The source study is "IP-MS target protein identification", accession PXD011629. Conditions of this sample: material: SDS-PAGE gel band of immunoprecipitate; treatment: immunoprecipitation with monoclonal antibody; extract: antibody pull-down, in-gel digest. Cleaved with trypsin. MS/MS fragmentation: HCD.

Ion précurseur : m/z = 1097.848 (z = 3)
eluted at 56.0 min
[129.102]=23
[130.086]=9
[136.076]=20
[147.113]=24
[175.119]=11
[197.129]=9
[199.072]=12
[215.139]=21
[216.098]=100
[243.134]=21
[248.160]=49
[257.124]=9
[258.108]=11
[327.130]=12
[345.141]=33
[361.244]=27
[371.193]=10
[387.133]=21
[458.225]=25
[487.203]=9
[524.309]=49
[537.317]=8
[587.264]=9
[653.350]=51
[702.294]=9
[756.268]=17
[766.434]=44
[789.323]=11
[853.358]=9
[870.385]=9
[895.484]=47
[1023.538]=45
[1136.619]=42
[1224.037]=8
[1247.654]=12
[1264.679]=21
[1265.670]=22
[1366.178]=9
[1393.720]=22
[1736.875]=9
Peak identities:
y1-18: 129.10
y1-17: 130.09
immonium Y: 136.08
y1: 147.11
int LT-18: 197.13
b2-17: 199.07
int LT: 215.14
b2: 216.10
int EL: 243.13
y2: 248.16
int QQ: 257.12
int QE: 258.11
b3-18: 327.13
b3: 345.14
y3: 361.24
int EQL: 371.19
b4: 458.23
int ELED: 487.20
y4: 524.31
b5: 587.26
y5: 653.35
b6: 702.29
y6: 766.43
b7: 789.32
b8-18: 870.39
y7: 895.48
y8: 1023.54
y9: 1136.62
y10-17: 1247.65
y10: 1264.68
y11: 1393.72
y14: 1736.88
Suggested sequence: NTELEDSVQQM[Oxidation]YTTNQEQLQEIEYLTK
Chance of being right: 99%
Mods: oxidation on M11
Protein: Cerebellar degeneration-related protein 2 (CDR2, Q01850)
Position in protein: 42-68
Protein's organism: Homo sapiens